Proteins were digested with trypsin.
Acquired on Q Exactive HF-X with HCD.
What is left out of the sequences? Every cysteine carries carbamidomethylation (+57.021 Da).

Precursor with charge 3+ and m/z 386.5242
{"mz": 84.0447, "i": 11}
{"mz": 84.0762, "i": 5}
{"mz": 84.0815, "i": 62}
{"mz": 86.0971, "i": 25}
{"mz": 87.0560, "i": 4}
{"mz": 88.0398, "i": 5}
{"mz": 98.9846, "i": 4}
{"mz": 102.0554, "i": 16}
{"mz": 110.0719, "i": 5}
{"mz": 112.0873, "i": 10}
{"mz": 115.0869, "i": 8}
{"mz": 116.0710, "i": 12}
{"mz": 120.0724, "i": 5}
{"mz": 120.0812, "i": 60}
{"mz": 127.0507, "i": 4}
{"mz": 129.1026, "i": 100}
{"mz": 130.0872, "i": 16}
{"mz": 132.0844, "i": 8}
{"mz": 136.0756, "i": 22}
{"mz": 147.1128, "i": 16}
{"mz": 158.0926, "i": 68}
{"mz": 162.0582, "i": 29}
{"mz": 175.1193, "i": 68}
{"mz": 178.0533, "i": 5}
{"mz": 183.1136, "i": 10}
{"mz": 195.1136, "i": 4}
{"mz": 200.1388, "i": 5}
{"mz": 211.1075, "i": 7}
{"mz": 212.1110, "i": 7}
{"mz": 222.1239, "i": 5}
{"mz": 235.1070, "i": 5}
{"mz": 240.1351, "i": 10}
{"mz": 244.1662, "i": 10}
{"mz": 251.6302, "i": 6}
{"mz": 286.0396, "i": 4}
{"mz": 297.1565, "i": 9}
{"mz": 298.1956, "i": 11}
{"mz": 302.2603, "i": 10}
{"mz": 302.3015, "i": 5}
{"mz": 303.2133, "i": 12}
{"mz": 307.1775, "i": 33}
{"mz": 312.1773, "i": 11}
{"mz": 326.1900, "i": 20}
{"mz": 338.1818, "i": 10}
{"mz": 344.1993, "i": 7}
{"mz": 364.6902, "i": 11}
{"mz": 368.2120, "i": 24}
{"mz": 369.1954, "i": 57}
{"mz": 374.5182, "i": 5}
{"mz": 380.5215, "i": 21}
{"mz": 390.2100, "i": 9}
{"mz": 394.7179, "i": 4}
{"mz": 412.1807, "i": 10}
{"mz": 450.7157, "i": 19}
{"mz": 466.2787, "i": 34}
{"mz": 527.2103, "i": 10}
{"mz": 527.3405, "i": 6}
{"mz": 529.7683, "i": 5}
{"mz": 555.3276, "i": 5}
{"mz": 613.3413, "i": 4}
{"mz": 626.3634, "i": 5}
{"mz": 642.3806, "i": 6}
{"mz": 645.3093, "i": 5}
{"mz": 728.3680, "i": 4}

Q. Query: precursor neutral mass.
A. 1156.551 Da, obtained as 3 × (m/z − 1.00728).

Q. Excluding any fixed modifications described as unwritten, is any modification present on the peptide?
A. None.

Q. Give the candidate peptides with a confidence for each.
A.
1) EKGDDFYRK	0.99

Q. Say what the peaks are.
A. 147.1128: y1, 303.2133: y2, 466.2787: y3, 613.3413: y4, 307.1775: y4 2+, 728.3680: y5, 364.6902: y5 2+, 450.7157: y7 2+, 129.1026: y1-H2O, 130.0872: y1-NH3, 240.1351: b2-H2O, 297.1565: b3-H2O, 412.1807: b4-H2O, 527.2103: b5-H2O, 102.0554: a1, 380.5215: precursor-H2O 3+, 84.0447: immonium E-H2O, 84.0815: immonium K-NH3, 88.0398: immonium D, 112.0873: immonium R-NH3, 120.0812: immonium F, 136.0756: immonium Y